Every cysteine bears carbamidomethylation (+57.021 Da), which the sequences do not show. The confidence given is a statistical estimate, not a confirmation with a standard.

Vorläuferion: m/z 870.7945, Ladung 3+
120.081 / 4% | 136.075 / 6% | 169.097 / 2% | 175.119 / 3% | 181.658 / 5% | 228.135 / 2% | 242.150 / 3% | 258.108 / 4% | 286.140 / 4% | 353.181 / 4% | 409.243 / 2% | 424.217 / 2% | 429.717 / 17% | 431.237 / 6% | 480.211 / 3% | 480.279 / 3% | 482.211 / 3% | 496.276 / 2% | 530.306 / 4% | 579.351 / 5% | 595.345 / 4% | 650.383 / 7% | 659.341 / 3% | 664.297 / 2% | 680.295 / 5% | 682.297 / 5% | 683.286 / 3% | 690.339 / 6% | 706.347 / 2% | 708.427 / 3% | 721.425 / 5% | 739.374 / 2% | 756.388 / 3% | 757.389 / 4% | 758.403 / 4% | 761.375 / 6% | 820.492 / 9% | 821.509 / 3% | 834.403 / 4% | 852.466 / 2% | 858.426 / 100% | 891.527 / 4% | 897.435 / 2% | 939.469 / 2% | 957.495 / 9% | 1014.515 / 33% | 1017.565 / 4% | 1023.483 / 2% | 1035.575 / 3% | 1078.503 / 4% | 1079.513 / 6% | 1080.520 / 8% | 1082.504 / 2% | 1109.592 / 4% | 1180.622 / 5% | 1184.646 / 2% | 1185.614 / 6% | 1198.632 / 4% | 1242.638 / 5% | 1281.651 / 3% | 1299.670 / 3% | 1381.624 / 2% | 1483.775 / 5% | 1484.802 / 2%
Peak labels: 136.075 -> immonium Y, 169.097 -> internal PA, 175.119 -> y1, 228.135 -> internal VAG, 242.150 -> b3, 286.140 -> internal LDG, 409.243 -> internal LPPT, 429.717 -> y9(2+), 431.237 -> y5, 480.279 -> internal PPTLA, 530.306 -> y6, 579.351 -> internal PPTLAV, 650.383 -> b7, 690.339 -> y7, 721.425 -> b8, 761.375 -> y8, 820.492 -> b9, 858.426 -> y9, 891.527 -> b10, 957.495 -> y10, 1014.515 -> y11, 1017.565 -> b12-H2O, 1035.575 -> b12, 1180.622 -> b13-H2O, 1281.651 -> y14-H2O, 1483.775 -> b16
First choice: AGLPPTLAVAGSYLDGIGVPACVGAAGR (0.99)
Mods: only the fixed ones; Calculated monoisotopic mass: 2609.3636 Da; Explained intensity: 65%; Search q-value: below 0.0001; Source protein: Coproporphyrinogen III oxidase (cgoX, P9WMP1); Protein's organism: Mycobacterium tuberculosis; Measured neutral mass: 2609.362 Da; Order not fixed by the main ion series: A1-L3, P4-L7, G11-S12, Y13-G16, G24-G27

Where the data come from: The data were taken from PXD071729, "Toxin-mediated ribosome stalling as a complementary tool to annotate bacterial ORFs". The sample derives from Mycobacterium tuberculosis H37Rv. Digestion of the proteins employed trypsin. MS used: Orbitrap Eclipse.